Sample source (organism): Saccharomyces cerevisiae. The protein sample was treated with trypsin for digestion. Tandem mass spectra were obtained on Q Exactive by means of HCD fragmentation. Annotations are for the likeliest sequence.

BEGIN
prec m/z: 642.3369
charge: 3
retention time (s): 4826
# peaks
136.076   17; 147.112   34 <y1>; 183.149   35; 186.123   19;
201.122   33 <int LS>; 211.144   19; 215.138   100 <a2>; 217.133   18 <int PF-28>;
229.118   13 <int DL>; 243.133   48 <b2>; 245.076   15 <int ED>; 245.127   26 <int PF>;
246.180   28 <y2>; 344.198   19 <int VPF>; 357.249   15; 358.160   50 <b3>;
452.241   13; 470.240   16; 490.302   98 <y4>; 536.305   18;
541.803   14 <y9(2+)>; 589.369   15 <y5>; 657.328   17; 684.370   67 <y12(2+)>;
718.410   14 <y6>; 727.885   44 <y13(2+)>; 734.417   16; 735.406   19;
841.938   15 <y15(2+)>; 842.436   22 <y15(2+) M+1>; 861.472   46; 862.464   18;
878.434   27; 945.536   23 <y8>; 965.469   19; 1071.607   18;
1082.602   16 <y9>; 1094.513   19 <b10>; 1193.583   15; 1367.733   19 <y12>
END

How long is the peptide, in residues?
It has 17 residues.

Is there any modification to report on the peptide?
None.

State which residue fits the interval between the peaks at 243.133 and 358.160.
The residue mass of aspartate (D) is 115.027, which matches the gap of 115.027.

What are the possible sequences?
LEDLSPSTHNLEVPFVK
ID confidence: 0.99
Competing matches: none found

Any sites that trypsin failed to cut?
No missed sites.

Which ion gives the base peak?
The identity of the m/z 215.138 peak is a2: the first 2 residues (LE), charge 1+, minus CO.

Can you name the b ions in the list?
b2, b3 and b10.

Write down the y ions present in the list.
y1, y2, y4, y5, y6, y8, y9, y12, y13 and y15.